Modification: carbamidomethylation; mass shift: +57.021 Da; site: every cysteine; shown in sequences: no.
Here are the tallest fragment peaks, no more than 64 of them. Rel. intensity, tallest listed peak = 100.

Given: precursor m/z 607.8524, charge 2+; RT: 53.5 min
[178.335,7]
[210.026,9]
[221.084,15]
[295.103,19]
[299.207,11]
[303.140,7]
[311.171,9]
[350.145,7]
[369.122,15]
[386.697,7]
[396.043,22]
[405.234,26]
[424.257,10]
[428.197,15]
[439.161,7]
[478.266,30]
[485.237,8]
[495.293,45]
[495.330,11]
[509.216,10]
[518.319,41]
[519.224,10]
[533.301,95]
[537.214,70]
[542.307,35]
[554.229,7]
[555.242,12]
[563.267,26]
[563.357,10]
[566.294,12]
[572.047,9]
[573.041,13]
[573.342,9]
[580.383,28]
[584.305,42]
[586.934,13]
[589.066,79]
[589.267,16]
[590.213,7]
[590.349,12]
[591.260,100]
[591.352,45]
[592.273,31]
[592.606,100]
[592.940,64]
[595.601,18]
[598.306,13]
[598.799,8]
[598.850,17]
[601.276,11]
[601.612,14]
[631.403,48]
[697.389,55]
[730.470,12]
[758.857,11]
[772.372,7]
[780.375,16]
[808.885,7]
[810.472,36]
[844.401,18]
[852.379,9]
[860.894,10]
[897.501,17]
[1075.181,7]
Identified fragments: 405.234 (y4) | 518.319 (y5 +L) | 631.403 (y6 +I) | 730.470 (y7 +V) | 311.171 (b3 +VNP) | 485.237 (b5 +SS) | 584.305 (b6 +V) | 697.389 (b7 +I) | 810.472 (b8 +L) | 897.501 (b9 +S) | 566.294 (b6-H2O) | 598.850 (p-H2O 2+)
Likeliest peptide: VNPSSVILSSVL [99%]
Modified residues: none; Precursor mass error: -1.3 ppm; Intensity explained: 21%; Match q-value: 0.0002; From protein: Isocitrate dehydrogenase [NADP] (icd, P65099); Location: 356-367; Protein's organism: Staphylococcus aureus; Precursor neutral mass: 1213.690 Da; Order not shown by the fragments: V1-P3, S10-L12

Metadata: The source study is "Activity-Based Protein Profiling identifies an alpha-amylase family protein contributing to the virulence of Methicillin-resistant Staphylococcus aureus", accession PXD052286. The sample was sourced from Staphylococcus aureus. The digest was prepared with trypsin. Fragmentation by CID; spectra measured on LTQ Orbitrap.